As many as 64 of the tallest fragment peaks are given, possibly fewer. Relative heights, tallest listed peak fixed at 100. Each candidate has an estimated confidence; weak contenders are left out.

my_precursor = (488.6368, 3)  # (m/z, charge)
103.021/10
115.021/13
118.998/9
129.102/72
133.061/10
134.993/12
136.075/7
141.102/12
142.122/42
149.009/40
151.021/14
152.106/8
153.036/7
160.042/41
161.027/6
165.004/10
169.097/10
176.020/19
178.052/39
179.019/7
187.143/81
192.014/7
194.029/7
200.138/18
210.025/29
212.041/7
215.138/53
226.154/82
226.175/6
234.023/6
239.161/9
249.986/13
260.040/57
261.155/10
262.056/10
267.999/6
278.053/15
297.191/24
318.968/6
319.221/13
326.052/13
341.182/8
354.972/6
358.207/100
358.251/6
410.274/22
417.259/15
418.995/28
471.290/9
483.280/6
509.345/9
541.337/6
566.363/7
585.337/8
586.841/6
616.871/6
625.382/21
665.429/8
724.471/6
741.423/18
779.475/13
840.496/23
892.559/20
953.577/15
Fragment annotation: [(133.06, "y1"), (261.16, "y2"), (358.21, "y3"), (471.29, "y4"), (585.34, "y5"), (741.42, "y7"), (840.50, "y8"), (953.58, "y9"), (541.34, "y10++"), (625.38, "y12++"), (417.26, "y12+++"), (215.14, "b2"), (341.18, "y3-NH3"), (616.87, "y12-NH3++"), (187.14, "a2"), (297.19, "int PAK"), (410.27, "int PAKI"), (509.35, "int PAKIV"), (566.36, "int PAKIVG")]
Top hit: ITPAKIVGVNIPKN (confidence 0.99)
Elemental formula: C67H118N18O18; Monoisotopic mass: 1462.8871 Da; Error: +1.0 ppm; Share of listed intensity explained: 36%; Cleavages seen: 10 of 13; Precursor neutral mass: 1462.889 Da

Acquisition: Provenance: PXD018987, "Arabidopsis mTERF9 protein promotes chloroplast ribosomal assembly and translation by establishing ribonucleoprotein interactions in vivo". The sample was sourced from Arabidopsis thaliana. The protease used was trypsin. Tandem mass spectra were obtained on Q Exactive.